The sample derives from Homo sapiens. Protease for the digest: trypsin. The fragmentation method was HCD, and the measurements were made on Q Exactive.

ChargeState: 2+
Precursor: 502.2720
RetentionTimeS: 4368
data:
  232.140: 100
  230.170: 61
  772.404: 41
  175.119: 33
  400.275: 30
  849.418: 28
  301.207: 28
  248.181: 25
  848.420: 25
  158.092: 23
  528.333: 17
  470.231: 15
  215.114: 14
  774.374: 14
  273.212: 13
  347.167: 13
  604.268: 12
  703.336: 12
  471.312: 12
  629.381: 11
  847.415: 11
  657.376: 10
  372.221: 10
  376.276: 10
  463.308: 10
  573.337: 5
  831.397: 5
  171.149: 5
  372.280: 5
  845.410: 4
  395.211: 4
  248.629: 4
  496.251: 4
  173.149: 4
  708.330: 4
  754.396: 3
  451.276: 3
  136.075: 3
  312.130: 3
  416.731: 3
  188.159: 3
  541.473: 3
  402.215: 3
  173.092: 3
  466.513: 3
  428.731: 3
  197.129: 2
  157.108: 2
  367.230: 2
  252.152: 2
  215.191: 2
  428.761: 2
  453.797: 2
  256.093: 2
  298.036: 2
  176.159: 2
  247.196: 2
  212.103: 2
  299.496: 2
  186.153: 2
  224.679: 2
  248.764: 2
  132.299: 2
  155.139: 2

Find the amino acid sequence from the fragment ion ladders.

Precursor (2+) at m/z 502.2720: neutral mass 1002.529 Da.

The y series goes from the C-terminus, and its starting value is water plus a proton (19.018):
y1 175.119: +156.101 = R
y2 232.140: +57.021 = G
y3 347.167: +115.027 = D
y(n) 604.268: +257.101 = a gap, perhaps A + W, or C(+57.02) + P, or E + Q
y(n) 703.336: +99.068 = V
Mass difference, last y ion to MH+: 300.20 = A with the terminal +229.16

We read the b series from the N-terminus, starting from a proton (1.007):
b1 301.207: +300.200 = A with the terminal +229.16
b2 400.275: +99.068 = V
b3 471.312: +71.037 = A
b4 528.333: +57.021 = G
b5 657.376: +129.043 = E
b6 772.404: +115.028 = D
Step from the last b ion to MH+ less water: 213.12 = a gap, perhaps G + R, or N + V

Spectrum assigned to (tmt)-AVAGEDGR (calc. 1002.530 Da).

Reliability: secure, 99%
Fragment annotation: 175.119: y1, 232.140: y2, 347.167: y3, 604.268: y6, 703.336: y7, 301.207: b1, 400.275: b2, 471.312: b3, 528.333: b4, 657.376: b5, 772.404: b6, 157.108: y1-H2O, 158.092: y1-NH3, 215.114: y2-NH3, 754.396: b6-H2O, 273.212: a1, 372.280: a2, 629.381: a5, 230.170: cleaved tag